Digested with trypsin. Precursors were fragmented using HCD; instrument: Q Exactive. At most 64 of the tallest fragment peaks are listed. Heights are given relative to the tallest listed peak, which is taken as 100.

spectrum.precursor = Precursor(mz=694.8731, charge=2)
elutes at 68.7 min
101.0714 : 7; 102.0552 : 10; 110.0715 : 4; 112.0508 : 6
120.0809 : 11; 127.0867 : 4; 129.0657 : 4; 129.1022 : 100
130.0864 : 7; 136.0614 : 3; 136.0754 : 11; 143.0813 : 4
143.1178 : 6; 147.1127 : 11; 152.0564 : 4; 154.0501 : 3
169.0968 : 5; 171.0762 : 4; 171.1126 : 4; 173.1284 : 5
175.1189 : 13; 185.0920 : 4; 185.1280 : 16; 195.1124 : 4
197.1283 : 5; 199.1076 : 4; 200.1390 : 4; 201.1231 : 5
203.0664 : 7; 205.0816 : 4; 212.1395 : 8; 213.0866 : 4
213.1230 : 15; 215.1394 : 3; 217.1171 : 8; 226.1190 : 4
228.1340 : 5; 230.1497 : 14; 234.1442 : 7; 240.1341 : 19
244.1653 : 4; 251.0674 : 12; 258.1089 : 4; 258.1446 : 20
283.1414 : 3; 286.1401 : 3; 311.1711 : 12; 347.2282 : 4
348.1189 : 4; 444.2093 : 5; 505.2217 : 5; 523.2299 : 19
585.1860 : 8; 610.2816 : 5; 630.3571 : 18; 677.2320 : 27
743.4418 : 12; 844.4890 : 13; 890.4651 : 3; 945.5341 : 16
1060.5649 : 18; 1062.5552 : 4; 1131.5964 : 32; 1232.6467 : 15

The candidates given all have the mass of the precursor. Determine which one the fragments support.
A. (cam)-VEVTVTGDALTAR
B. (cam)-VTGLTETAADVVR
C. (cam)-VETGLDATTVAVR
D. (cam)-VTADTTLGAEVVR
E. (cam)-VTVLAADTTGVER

The peptide is (cam)-VTADTTLGAEVVR (D).

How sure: 85%
Interpreted peaks: 129.1022 is a1, 1131.5964 is y11, 258.1446 is b2, 240.1341 is b2-H2O, 1060.5649 is y10, 630.3571 is y6, 945.5341 is y9, 1232.6467 is y12, 230.1497 is a2, 175.1189 is y1, 844.4890 is y8, 311.1711 is b3-H2O, 743.4418 is y7, 102.0552 is imm(E), 101.0714 is internal GA-CO, 143.1178 is internal LG-CO, 444.2093 is b4, 197.1283 is internal TL-H2O, 171.1126 is internal LG, 129.0657 is internal GA, 258.1089 is internal GAE, 215.1394 is internal TL